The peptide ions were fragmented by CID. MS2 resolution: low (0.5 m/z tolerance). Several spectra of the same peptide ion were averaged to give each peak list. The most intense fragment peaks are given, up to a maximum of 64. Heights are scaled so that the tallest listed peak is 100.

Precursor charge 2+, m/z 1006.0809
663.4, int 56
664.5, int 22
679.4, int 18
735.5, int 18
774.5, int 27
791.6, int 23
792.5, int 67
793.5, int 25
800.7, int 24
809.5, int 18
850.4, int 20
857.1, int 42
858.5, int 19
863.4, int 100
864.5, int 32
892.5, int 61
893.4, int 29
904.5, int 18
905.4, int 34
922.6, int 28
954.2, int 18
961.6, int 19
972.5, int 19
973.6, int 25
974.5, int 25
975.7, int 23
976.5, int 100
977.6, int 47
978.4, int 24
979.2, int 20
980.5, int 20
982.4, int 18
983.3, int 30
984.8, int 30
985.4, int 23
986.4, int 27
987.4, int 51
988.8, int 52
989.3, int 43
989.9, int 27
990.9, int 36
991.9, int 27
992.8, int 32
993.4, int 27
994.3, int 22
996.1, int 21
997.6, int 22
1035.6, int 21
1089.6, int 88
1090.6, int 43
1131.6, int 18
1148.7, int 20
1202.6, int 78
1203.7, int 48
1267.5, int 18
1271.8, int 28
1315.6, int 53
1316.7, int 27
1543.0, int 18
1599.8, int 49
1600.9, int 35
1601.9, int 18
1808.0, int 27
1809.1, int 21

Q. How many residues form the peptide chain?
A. Peptide length = 20 residues.

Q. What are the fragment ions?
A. 663.4 (y6), 664.5 (y6 isotope), 679.4 (b8-NH3), 791.6 (b9-H2O or y16-H2O++), 792.5 (y7), 793.5 (y7 isotope), 800.7 (y16++), 809.5 (b9), 857.1 (y17++), 863.4 (y8), 864.5 (y8 isotope), 892.5 (y18++), 904.5 (b10-H2O or b18++), 922.6 (b10), 976.5 (y9), 977.6 (y9 isotope), 1035.6 (b11), 1089.6 (y10), 1090.6 (y10 isotope), 1131.6 (b12-NH3), 1148.7 (b12), 1202.6 (y11), 1203.7 (y11 isotope), 1315.6 (y12), 1316.7 (y12 isotope), 1543.0 (y15), 1599.8 (y16), 1600.9 (y16 isotope), 1808.0 (b18), 1809.1 (b18 isotope)

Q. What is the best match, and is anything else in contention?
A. NLALGGGLLLLLAESRSEGK (0.99)

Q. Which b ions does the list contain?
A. b9, b10, b11, b12 and b18.

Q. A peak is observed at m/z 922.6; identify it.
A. Assignment for m/z 922.6: b10, i.e. the first 10 residues (NLALGGGLLL), charge 1+.